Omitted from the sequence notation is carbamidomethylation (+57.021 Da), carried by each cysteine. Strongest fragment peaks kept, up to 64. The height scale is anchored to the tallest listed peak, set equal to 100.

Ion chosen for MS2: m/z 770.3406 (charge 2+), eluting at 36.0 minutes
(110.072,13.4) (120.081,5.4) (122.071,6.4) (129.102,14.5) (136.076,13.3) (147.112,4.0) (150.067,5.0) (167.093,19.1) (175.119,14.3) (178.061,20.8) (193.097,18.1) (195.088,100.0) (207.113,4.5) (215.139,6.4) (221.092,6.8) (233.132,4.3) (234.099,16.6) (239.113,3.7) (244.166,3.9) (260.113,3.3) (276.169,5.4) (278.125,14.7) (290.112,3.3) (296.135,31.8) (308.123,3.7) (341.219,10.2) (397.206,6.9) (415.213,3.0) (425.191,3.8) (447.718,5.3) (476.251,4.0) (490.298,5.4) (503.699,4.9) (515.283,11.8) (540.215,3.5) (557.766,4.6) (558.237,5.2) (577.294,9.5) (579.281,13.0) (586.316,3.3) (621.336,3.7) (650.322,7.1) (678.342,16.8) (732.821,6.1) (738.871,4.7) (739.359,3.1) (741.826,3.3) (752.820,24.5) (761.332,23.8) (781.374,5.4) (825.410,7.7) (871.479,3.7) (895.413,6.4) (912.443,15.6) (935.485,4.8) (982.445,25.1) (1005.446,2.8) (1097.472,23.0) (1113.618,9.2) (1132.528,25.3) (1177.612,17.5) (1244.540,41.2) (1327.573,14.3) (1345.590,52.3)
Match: GHTFDSNCMTLTR [firm, 99%]
Theoretical neutral mass: 1538.6606 Da
Mass error: +3.9 ppm
Backbone bonds with an ion: 11 of 12
Measured neutral mass: 1538.667 Da
Peaks accounted for: 110.072 -> immonium H; 120.081 -> immonium F; 167.093 -> a2; 175.119 -> y1; 195.088 -> b2; 215.139 -> int(TL); 239.113 -> int(HT); 276.169 -> y2; 278.125 -> b3-H2O; 296.135 -> b3; 425.191 -> b4-H2O; 490.298 -> y4; 540.215 -> b5-H2O; 558.237 -> b5; 621.336 -> y5; 732.821 -> y12-H2O²⁺; 741.826 -> y12²⁺; 761.332 -> parent-H2O²⁺; 781.374 -> y6; 895.413 -> y7; 982.445 -> y8; 1097.472 -> y9; 1244.540 -> y10; 1327.573 -> y11-H2O; 1345.590 -> y11

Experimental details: Sample: Nasonia vitripennis. Proteolysis was carried out with trypsin. MS used: Q Exactive HF.